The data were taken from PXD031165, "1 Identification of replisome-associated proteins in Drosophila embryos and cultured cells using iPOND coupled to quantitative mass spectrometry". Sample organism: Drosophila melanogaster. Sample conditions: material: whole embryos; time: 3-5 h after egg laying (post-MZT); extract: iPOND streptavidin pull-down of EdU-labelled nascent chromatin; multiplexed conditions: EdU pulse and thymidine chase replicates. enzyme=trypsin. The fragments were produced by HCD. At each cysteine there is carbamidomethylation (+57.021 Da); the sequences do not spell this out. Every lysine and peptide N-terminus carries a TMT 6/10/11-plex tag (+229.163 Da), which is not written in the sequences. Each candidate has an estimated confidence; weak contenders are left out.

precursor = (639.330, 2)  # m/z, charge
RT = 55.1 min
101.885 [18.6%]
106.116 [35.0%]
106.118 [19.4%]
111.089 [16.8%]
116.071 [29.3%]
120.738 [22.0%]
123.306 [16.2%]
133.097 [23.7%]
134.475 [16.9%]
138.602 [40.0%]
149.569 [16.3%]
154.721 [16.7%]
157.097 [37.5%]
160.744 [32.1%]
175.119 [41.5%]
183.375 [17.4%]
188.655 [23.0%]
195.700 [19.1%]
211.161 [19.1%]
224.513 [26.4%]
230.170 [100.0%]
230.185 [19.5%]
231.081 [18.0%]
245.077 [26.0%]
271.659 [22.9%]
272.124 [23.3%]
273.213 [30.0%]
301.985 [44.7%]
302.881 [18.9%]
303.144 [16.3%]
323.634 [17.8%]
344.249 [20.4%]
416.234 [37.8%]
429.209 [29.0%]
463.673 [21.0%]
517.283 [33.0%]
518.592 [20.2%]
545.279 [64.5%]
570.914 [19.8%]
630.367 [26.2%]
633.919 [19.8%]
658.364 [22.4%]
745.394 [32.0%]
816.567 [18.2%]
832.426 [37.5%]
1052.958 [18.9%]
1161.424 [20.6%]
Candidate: ADELSSPSSR (99%)
Monoisotopic mass: 1276.6462 Da; Bond coverage: 6 of 9; Protein match: DNA-directed RNA polymerase I subunit RPA1 (RpI1, P91875); Protein positions: 1612-1621; Stretches of unproven order: A1-D2, P7-S9
Fragment annotation: tag ion at 230.170, b3+ at 545.279, y1+ at 175.119, b2+ at 416.234, b6+ at 832.426, a3+ at 517.283, b5+ at 745.394, a1+ at 273.213, y4-NH3+ at 429.209, a4+ at 630.367, SSP internal at 272.124, b4+ at 658.364